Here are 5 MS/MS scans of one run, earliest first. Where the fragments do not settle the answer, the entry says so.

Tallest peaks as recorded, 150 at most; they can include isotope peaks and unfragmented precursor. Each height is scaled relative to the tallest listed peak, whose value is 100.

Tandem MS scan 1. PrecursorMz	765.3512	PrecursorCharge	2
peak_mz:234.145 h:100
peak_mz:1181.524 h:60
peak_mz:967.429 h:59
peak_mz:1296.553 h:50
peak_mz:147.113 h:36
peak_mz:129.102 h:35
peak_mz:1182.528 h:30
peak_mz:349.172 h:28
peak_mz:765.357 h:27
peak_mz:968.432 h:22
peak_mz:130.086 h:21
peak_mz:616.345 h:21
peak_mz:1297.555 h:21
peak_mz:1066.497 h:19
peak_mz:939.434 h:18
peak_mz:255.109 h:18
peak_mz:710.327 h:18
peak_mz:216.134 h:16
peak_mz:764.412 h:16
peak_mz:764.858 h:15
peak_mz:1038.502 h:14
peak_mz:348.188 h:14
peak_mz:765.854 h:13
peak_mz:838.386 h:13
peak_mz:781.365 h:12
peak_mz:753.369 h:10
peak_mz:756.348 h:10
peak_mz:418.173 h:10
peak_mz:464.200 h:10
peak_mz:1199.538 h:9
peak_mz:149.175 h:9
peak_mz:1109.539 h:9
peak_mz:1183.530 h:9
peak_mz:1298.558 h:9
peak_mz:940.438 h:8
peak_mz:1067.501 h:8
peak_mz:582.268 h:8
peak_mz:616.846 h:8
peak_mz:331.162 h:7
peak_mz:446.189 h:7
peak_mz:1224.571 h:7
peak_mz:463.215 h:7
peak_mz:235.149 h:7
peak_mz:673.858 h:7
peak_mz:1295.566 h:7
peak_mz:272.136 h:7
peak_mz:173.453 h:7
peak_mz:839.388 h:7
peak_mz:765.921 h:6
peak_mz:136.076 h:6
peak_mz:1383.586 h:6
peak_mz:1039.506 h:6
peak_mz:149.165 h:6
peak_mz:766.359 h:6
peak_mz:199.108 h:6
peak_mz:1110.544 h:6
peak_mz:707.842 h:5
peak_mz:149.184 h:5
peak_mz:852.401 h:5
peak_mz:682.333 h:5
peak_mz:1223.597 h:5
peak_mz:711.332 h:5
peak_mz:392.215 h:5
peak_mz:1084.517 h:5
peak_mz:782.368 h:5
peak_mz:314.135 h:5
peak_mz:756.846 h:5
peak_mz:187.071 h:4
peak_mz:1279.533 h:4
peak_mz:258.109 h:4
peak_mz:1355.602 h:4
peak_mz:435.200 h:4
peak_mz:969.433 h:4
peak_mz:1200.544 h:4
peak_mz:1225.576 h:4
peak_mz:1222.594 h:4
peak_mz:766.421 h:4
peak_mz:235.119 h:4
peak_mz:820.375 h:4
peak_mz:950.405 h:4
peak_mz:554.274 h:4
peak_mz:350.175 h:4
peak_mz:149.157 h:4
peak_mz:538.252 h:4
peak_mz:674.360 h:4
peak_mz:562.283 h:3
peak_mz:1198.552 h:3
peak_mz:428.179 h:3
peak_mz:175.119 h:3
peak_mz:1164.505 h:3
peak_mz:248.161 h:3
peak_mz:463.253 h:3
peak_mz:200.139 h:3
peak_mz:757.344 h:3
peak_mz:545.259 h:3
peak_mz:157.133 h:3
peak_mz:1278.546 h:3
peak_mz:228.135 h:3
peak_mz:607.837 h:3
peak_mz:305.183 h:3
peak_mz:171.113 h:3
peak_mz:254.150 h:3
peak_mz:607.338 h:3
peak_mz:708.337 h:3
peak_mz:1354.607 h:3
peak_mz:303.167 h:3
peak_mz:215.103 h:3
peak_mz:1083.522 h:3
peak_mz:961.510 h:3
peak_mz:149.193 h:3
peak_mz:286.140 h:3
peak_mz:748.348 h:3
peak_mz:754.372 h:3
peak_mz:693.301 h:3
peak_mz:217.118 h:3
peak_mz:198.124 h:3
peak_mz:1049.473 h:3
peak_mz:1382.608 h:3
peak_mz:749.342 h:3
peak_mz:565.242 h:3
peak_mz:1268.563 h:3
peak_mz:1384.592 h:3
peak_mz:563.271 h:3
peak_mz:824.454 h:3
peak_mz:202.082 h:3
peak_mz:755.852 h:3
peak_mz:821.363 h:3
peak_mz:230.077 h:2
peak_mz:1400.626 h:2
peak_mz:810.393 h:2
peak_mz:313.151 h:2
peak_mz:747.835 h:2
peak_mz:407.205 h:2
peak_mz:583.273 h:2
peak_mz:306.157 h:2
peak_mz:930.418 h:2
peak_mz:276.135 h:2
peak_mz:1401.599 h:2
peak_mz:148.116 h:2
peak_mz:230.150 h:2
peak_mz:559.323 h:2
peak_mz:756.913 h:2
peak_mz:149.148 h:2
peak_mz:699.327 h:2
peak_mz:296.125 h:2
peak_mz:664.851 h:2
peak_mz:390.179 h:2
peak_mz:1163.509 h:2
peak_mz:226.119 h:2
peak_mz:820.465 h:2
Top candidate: DRYFQAGEVDN[+0.9840]SK
Certainty: 0.99
PTMs: deamidation on N11
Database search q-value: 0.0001
Residues whose order the peaks leave open: none
Explained peaks: 147.113 y1, 234.145 y2, 349.172 y3, 464.200 y4, 563.271 y5, 820.375 y8, 707.842 y12 2+, 272.136 b2, 435.200 b3, 582.268 b4, 710.327 b5, 781.365 b6, 838.386 b7, 967.429 b8, 1066.497 b9, 1181.524 b10, 1296.553 b11, 1383.586 b12, 129.102 y1-H2O, 130.086 y1-NH3, 216.134 y2-H2O, 217.118 y2-NH3, 331.162 y3-H2O, 446.189 y4-H2O, 545.259 y5-H2O, 930.418 y9-H2O, 699.327 y12-NH3 2+, 255.109 b2-NH3, 418.173 b3-NH3, 565.242 b4-NH3, 693.301 b5-NH3, 821.363 b7-NH3, 950.405 b8-NH3, 1049.473 b9-NH3, 1163.509 b10-H2O, 1164.505 b10-NH3, 1278.546 b11-H2O, 1279.533 b11-NH3, 407.205 a3, 554.274 a4, 682.333 a5, 753.369 a6, 810.393 a7, 939.434 a8, 1038.502 a9, 1268.563 a11, 756.348 precursor-H2O 2+, 187.071 internal GE, 215.103 internal VD, 258.109 internal AGE, 276.135 internal FQ, 286.140 internal GEV, 136.076 Imm-Y, 148.116 y1 13C, 235.149 y2 13C, 350.175 y3 13C, 583.273 b4 13C, 708.337 y12 2+ 13C, 711.332 b5 13C, 754.372 a6 13C, 756.846 precursor-H2O 2+ 13C, 757.344 precursor-H2O 2+ 13C2, 782.368 b6 13C, 839.388 b7 13C, 940.438 a8 13C, 968.432 b8 13C, 969.433 b8 13C2, 1039.506 a9 13C, 1067.501 b9 13C, 1182.528 b10 13C, 1183.530 b10 13C2, 1297.555 b11 13C, 1298.558 b11 13C2, 1384.592 b12 13C

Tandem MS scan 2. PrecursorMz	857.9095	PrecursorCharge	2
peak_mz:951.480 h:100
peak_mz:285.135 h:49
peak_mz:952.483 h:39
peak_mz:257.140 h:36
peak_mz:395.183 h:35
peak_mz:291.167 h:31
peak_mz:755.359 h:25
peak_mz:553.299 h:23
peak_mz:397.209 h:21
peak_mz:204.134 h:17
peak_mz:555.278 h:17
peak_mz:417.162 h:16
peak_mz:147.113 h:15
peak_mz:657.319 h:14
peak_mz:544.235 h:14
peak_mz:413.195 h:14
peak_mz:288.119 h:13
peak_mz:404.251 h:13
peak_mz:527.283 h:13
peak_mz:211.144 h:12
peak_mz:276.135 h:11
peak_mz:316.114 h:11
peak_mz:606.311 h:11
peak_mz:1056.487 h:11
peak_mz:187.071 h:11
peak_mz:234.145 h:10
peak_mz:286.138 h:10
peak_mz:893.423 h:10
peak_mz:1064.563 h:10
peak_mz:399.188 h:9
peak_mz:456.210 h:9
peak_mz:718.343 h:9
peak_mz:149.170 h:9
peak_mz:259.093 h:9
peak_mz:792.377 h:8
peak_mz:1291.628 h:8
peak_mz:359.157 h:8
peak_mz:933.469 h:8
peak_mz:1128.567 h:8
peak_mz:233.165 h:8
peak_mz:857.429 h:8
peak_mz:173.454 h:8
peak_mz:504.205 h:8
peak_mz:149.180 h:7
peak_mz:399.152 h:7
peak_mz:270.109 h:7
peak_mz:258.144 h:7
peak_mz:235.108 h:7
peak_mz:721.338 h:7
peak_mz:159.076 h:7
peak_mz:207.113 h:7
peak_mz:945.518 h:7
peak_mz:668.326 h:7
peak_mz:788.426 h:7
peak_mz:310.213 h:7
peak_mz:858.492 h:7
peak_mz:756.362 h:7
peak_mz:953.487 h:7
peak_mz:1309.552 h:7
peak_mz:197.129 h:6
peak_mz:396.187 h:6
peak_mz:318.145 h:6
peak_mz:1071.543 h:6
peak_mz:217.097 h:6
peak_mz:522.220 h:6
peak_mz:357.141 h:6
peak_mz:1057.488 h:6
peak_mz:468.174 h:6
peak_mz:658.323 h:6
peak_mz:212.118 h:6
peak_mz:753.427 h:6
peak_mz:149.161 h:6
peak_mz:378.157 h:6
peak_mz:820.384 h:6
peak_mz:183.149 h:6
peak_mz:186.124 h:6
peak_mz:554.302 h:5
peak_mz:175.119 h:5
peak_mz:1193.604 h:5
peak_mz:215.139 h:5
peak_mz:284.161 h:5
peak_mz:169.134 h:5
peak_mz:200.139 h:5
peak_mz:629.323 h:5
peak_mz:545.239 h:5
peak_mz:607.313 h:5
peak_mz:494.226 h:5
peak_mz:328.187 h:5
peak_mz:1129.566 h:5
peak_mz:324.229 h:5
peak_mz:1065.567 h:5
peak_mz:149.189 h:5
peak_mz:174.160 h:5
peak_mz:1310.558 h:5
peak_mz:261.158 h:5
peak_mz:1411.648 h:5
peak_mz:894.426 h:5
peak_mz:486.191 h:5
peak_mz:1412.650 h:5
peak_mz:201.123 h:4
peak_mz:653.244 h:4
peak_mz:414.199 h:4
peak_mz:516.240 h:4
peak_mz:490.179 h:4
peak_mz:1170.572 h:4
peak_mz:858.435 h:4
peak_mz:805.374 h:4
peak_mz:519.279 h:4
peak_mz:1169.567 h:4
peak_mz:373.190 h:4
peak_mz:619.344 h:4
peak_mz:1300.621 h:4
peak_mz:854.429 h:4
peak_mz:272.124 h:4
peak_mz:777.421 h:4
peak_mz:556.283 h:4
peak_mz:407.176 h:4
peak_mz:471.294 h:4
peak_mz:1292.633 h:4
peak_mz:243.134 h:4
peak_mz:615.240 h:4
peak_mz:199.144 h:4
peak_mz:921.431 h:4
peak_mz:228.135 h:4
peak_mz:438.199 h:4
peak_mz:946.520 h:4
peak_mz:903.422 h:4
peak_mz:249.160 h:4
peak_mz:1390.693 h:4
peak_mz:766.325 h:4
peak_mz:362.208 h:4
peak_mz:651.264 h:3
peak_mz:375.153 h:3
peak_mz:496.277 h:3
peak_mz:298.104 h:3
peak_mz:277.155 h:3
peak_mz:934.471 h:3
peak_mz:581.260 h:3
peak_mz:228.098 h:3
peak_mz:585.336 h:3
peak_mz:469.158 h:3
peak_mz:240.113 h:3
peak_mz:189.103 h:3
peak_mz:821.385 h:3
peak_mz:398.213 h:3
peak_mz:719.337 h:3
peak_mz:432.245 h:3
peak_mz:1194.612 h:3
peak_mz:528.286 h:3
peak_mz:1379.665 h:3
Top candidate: FSTGEEIPVSN[+0.9840]GVYSK
Certainty: 0.99
PTMs: deamidation on N11
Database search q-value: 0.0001
Residues whose order the peaks leave open: F1-S2, G4-E5
Explained peaks: 147.113 y1, 234.145 y2, 397.209 y3, 496.277 y4, 553.299 y5, 668.326 y6, 755.359 y7, 854.429 y8, 951.480 y9, 1064.563 y10, 1193.604 y11, 1379.665 y13, 235.108 b2, 522.220 b5, 651.264 b6, 933.469 y9-H2O, 217.097 b2-H2O, 318.145 b3-H2O, 504.205 b5-H2O, 207.113 a2, 494.226 a5, 270.109 internal TGE-H2O, 272.124 internal N[+0.9840]GV, 284.161 internal PVS, 288.119 internal TGE, 298.104 internal GEE-H2O, 310.213 internal IPV, 316.114 internal GEE, 359.157 internal VSN[+0.9840]G, 375.153 internal STGE, 399.188 internal PVSN[+0.9840], 417.162 internal TGEE, 456.210 internal PVSN[+0.9840]G, 555.278 internal PVSN[+0.9840]GV, 398.213 y3 13C, 554.302 y5 13C, 556.283 internal PVSN[+0.9840]GV 13C, 756.362 y7 13C, 934.471 y9-H2O 13C, 952.483 y9 13C, 953.487 y9 13C2, 1065.567 y10 13C, 1194.612 y11 13C

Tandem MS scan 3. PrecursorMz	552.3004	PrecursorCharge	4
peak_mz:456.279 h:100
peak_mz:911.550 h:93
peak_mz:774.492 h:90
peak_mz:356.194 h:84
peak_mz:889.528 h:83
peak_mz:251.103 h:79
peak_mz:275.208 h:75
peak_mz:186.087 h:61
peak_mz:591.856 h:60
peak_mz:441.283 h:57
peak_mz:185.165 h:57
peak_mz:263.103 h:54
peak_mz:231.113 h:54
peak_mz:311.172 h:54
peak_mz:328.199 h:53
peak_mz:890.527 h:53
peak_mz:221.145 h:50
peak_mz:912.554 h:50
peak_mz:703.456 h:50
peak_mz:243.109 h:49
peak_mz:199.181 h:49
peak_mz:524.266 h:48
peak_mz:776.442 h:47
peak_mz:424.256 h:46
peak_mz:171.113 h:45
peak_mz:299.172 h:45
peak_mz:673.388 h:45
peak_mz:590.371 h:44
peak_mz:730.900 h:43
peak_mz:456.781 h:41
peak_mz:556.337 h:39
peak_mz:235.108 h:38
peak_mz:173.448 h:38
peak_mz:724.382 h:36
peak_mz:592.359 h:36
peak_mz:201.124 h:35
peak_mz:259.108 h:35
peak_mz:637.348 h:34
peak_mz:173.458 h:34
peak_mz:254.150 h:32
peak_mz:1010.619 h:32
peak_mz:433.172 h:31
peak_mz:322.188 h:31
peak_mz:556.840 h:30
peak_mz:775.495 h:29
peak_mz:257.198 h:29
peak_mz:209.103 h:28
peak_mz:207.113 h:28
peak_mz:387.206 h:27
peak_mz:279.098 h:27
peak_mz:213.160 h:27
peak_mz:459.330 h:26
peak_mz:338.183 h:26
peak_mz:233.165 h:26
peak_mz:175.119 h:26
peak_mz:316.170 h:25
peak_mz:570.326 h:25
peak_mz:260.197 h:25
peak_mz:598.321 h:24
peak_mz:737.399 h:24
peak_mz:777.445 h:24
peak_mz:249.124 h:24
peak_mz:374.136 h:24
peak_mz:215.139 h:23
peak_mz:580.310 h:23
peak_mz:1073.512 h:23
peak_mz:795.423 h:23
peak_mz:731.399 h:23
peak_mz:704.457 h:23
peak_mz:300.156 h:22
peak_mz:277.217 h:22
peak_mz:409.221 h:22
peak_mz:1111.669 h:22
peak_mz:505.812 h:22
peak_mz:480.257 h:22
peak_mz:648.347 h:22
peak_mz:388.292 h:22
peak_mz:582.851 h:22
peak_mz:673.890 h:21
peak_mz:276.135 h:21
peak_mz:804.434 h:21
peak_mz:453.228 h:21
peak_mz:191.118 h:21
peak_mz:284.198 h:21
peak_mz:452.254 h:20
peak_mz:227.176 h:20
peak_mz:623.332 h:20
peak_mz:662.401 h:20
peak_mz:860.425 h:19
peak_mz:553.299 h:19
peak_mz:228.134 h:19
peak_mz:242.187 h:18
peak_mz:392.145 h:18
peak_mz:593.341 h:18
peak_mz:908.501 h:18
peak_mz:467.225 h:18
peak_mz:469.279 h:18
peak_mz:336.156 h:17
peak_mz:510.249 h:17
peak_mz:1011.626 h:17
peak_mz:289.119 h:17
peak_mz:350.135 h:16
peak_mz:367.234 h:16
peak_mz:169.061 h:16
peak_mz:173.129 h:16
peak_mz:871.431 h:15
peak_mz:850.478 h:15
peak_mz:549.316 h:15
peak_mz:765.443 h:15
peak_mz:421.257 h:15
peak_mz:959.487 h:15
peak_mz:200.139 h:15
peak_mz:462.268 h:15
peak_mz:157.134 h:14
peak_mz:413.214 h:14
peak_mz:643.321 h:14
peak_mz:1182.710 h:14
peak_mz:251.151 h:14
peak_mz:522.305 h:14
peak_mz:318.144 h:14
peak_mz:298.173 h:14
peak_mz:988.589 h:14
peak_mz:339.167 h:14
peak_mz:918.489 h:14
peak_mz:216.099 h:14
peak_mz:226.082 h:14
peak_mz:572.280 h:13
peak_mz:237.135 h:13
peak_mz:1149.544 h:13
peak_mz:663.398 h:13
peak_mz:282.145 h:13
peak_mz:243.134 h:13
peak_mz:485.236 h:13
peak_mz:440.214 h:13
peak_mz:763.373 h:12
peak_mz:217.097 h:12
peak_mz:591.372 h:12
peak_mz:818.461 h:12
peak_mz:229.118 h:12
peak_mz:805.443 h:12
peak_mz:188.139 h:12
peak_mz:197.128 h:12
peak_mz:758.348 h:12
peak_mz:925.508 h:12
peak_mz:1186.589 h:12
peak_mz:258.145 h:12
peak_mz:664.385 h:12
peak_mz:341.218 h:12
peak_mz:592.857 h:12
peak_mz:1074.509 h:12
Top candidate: IGQGIEFDYATVHAIMAIKK at M+1
Certainty: 0.99
PTMs: none
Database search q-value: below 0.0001
Residues whose order the peaks leave open: I1-G2
Explained peaks: 275.208 y2, 388.292 y3, 459.330 y4, 590.371 y5, 703.456 y6, 774.492 y7, 911.550 y8, 456.279 y8 2+, 1010.619 y9, 505.812 y9 2+, 1111.669 y10, 556.337 y10 2+, 1182.710 y11, 591.856 y11 2+, 673.388 y12 2+, 730.900 y13 2+, 804.434 y14 2+, 925.508 y16 2+, 171.113 b2, 299.172 b3, 356.194 b4, 469.279 b5, 598.321 b6, 257.198 y2-H2O, 582.851 y11-H2O 2+, 664.385 y12-H2O 2+, 282.145 b3-NH3, 338.183 b4-H2O, 339.167 b4-NH3, 452.254 b5-NH3, 580.310 b6-H2O, 328.199 a4, 441.283 a5, 570.326 a6, 243.109 internal GQG, 300.156 internal GIE, 316.170 internal AIM, 318.144 internal YAT-H2O, 322.188 internal HAI, 336.156 internal YAT, 350.135 internal DYA, 374.136 internal EFD-H2O, 387.206 internal AIMA, 392.145 internal EFD, 409.221 internal ATVH, 421.257 internal VHAI, 453.228 internal HAIM, 456.781 y8 2+ 13C, 556.840 y10 2+ 13C, 591.372 y5 13C, 592.359 y11 2+ 13C, 592.857 y11 2+ 13C2, 673.890 y12 2+ 13C, 704.457 y6 13C, 731.399 y13 2+ 13C, 775.495 y7 13C, 912.554 y8 13C, 1011.626 y9 13C

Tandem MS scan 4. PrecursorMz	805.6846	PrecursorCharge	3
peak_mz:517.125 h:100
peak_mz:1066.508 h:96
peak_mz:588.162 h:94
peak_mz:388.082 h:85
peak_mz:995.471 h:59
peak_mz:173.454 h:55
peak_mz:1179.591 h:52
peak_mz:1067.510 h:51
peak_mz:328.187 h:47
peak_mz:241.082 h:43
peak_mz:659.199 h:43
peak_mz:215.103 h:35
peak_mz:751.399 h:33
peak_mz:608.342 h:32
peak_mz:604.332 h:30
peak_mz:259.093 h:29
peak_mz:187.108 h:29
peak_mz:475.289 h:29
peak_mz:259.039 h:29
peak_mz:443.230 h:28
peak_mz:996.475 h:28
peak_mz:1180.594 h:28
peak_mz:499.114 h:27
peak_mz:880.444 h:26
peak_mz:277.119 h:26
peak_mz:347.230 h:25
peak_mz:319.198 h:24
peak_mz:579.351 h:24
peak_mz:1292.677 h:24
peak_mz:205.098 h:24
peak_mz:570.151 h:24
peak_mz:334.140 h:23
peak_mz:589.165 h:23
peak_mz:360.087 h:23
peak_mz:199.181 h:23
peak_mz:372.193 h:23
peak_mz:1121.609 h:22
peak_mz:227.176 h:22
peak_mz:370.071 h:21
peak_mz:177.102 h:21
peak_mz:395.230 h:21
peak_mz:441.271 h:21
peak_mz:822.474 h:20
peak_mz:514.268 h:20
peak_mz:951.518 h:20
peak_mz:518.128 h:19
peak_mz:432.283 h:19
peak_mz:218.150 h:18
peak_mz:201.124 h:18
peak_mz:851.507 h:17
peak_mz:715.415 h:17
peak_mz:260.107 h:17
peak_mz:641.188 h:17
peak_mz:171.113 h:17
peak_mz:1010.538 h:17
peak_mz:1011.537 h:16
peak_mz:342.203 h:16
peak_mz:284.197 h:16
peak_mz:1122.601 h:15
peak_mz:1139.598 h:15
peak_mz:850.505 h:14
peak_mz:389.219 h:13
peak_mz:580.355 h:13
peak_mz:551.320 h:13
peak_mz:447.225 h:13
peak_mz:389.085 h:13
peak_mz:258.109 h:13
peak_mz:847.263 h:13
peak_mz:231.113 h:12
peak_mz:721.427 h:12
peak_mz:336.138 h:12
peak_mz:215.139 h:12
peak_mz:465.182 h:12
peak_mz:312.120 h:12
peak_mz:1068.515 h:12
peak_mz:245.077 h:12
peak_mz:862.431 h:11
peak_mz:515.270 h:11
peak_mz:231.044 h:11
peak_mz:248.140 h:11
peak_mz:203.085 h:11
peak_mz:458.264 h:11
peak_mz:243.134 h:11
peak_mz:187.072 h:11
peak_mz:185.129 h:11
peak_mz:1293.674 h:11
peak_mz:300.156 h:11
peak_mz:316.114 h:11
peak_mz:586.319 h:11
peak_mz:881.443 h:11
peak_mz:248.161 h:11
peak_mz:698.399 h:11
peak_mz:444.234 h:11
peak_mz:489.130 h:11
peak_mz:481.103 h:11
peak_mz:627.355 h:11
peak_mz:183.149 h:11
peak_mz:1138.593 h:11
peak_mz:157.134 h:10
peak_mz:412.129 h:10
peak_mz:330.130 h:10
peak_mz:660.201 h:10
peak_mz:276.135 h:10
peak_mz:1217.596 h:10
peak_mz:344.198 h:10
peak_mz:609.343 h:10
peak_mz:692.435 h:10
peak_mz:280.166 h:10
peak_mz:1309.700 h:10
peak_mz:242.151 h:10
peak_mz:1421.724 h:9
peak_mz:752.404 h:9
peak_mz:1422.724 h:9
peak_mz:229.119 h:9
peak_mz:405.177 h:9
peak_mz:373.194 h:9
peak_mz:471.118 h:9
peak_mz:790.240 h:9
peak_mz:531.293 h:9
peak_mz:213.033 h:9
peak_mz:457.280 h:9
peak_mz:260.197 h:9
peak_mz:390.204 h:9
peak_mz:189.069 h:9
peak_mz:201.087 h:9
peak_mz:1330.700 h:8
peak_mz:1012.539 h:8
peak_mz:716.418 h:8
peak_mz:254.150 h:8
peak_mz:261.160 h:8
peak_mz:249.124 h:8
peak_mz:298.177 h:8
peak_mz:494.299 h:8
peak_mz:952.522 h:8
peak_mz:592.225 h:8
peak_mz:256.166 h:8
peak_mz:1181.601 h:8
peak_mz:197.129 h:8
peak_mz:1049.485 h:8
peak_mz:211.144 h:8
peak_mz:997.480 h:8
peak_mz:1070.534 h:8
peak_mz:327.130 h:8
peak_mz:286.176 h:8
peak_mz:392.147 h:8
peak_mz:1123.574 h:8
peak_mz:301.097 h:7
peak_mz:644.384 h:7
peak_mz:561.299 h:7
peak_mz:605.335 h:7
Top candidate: C[+39.9949]DEEAAMGFELLADEFEQSIK
Certainty: 0.75
Explained peaks: 260.197 y2, 347.230 y3, 475.289 y4, 604.332 y5, 751.399 y6, 880.444 y7, 995.471 y8, 1066.508 y9, 1179.591 y10, 1292.677 y11, 1421.724 y12, 259.039 b2, 388.082 b3, 517.125 b4, 588.162 b5, 659.199 b6, 790.240 b7, 847.263 b8, 457.280 y4-H2O, 458.264 y4-NH3, 586.319 y5-H2O, 862.431 y7-H2O, 1049.485 y9-NH3, 370.071 b3-H2O, 499.114 b4-H2O, 570.151 b5-H2O, 641.188 b6-H2O, 231.044 a2, 360.087 a3, 489.130 a4, 157.134 internal LA-CO, 177.102 internal GF-CO, 185.129 internal LA, 187.072 internal AD, 189.069 internal MG, 199.181 internal LL-CO, 201.087 internal EA, 201.124 internal SI, 203.085 internal AM, 205.098 internal GF, 215.139 internal EL-CO, 227.176 internal LL, 241.082 internal EE-H2O, 243.134 internal EL, 245.077 internal DE, 249.124 internal FE-CO, 258.109 internal EQ, 259.093 internal EE, 260.107 internal AMG, 277.119 internal FE, 300.156 internal LAD, 312.120 internal EEA-H2O, 316.114 internal ADE, 330.130 internal EEA, 334.140 internal GFE, 336.138 internal MGF, 372.193 internal FEL-H2O, 390.204 internal FEL, 392.147 internal DEF, 405.177 internal FEQ, 447.225 internal GFEL, 465.182 internal MGFE, 373.194 internal FEL-H2O 13C, 389.085 b3 13C, 518.128 b4 13C, 589.165 b5 13C, 605.335 y5 13C, 660.201 b6 13C, 752.404 y6 13C, 881.443 y7 13C, 996.475 y8 13C, 997.480 y8 13C2, 1067.510 y9 13C, 1068.515 y9 13C2, 1180.594 y10 13C, 1181.601 y10 13C2, 1293.674 y11 13C, 1422.724 y12 13C

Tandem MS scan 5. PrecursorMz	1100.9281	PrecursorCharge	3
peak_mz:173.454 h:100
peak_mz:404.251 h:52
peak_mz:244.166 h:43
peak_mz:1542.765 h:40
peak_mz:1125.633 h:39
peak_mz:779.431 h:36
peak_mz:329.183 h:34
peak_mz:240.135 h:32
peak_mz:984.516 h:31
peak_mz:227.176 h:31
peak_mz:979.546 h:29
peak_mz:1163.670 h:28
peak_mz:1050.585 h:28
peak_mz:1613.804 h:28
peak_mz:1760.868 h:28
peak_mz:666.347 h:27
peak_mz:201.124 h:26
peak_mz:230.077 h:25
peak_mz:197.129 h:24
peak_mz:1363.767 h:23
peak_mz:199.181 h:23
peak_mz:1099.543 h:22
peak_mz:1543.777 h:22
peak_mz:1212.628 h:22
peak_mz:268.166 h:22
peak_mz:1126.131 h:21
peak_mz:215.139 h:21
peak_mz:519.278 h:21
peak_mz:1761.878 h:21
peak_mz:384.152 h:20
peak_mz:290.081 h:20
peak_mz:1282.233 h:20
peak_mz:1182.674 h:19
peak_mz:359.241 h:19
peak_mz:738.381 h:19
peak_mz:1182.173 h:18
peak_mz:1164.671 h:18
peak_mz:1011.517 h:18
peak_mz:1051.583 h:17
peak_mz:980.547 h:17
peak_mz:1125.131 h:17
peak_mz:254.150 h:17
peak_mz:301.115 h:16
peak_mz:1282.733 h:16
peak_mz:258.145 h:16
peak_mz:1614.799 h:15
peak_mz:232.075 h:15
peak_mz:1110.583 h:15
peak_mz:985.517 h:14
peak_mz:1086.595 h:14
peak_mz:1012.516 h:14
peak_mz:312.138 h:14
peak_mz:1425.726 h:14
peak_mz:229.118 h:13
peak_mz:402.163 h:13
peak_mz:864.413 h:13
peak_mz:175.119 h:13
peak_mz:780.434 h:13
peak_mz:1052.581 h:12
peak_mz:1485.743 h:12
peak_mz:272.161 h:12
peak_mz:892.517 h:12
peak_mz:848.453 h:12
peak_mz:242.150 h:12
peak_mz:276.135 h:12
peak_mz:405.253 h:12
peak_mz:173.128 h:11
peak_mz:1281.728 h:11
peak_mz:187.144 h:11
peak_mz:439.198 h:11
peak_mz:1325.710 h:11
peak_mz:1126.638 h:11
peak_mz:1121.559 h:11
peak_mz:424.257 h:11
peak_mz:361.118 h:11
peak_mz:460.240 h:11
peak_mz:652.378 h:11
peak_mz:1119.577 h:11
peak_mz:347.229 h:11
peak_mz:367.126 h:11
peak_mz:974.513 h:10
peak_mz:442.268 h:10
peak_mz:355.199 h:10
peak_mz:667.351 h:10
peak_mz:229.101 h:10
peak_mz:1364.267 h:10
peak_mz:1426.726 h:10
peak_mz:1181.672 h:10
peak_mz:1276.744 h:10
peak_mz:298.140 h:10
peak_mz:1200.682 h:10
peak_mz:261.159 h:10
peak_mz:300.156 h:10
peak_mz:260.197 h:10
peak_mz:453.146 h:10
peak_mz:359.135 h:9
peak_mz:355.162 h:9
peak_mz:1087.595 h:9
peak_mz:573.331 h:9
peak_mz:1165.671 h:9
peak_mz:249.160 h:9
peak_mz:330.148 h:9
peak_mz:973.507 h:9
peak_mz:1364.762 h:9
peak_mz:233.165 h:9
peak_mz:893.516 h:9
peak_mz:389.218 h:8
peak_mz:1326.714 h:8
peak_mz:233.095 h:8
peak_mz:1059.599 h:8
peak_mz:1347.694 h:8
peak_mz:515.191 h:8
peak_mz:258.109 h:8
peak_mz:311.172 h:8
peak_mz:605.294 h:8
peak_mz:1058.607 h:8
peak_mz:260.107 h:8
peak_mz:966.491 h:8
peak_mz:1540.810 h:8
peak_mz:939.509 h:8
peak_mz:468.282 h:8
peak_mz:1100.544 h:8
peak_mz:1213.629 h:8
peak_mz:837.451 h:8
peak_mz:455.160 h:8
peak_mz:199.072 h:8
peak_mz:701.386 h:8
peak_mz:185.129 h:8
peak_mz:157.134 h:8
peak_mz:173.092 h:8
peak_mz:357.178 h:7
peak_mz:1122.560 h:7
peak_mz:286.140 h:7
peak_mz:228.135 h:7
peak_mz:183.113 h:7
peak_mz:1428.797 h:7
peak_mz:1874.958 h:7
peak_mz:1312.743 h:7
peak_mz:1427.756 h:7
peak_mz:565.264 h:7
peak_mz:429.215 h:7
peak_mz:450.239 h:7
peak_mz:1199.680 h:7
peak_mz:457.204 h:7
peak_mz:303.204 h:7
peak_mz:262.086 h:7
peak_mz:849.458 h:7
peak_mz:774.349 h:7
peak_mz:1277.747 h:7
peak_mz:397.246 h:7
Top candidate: LTAC[+57.0215]EYSIIPDRIVAGTYIIASILFDGSIK at M+1
Certainty: 0.99
PTMs: carbamidomethylation on C4
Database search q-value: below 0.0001
Residues whose order the peaks leave open: L1-T2, A3-Y6, S7-I8, P10-Y18, I29-K30
Explained peaks: 260.197 y2, 347.229 y3, 404.251 y4, 519.278 y5, 666.347 y6, 779.431 y7, 892.517 y8, 979.546 y9, 1050.585 y10, 1163.670 y11, 1276.744 y12, 1125.131 y21 2+, 1181.672 y22 2+, 1281.728 y24 2+, 215.139 b2, 573.331 y11-H2O 2+, 197.129 b2-H2O, 268.166 b3-H2O, 187.144 a2, 228.135 internal VAG, 240.135 internal GSI-H2O, 254.150 internal IAS-H2O, 258.145 internal GSI, 272.161 internal IAS, 329.183 internal VAGT, 361.118 internal AC[+57.0215]E, 453.146 internal C[+57.0215]EY, 652.378 internal PDRIVA, 405.253 y4 13C, 667.351 y6 13C, 780.434 y7 13C, 893.516 y8 13C, 980.547 y9 13C, 1051.583 y10 13C, 1052.581 y10 13C2, 1125.633 y21 2+ 13C, 1126.131 y21 2+ 13C2, 1126.638 y21 2+ 13C3, 1164.671 y11 13C, 1165.671 y11 13C2, 1182.173 y22 2+ 13C, 1182.674 y22 2+ 13C2, 1277.747 y12 13C, 1282.233 y24 2+ 13C, 1282.733 y24 2+ 13C2

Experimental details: Species: Fusobacterium nucleatum subsp. nucleatum ATCC 23726. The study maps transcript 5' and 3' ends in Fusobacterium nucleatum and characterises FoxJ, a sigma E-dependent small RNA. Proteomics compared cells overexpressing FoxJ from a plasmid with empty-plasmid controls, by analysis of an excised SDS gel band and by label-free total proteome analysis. Proteins were digested with trypsin. Instrument: Orbitrap Fusion, HCD.